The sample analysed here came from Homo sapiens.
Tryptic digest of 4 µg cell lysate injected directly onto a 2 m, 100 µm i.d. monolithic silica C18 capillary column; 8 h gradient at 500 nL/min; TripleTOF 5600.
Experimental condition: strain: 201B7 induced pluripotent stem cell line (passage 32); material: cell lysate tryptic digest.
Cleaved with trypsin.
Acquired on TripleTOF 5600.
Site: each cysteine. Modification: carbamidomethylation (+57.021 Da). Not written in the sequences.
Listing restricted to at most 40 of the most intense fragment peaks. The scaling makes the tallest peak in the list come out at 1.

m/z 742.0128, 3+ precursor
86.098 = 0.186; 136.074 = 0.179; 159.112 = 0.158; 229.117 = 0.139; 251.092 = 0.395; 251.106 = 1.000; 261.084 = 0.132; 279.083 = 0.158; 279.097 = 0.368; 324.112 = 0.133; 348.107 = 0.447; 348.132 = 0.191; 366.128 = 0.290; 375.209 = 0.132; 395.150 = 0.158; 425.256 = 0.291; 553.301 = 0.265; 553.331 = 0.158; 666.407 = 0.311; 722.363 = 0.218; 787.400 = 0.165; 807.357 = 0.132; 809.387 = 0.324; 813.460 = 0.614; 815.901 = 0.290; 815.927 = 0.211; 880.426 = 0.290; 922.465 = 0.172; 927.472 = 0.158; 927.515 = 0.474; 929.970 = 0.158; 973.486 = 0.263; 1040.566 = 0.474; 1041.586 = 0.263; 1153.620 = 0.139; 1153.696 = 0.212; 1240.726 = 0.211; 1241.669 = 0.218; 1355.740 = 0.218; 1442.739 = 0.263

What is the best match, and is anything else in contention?
DYSVEGMSDSLLNFLQHLR - high, 99%

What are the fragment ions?
Imm-L/I	86.10
Imm-Y	136.07
internal VE	229.12
a2	251.11
b2-H2O	261.08
b2	279.10
b3	366.13
y3	425.26
y4	553.33
y5	666.41
y13++	787.40
y6	813.46
y14++	815.93
y7	927.52
y16++	929.97
y17++	973.49
y9	1153.70
y10	1240.73
y11	1355.74

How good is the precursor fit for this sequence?
The m/z calculates to 742.0283, so the error is -20.9 ppm.

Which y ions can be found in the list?
y3, y4, y5, y6, y7, y9, y10, y11, y13, y14, y16 and y17.

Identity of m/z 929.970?
The m/z 929.970 peak is y16++, meaning the last 16 residues (VEGMSDSLLNFLQHLR), charge 2+.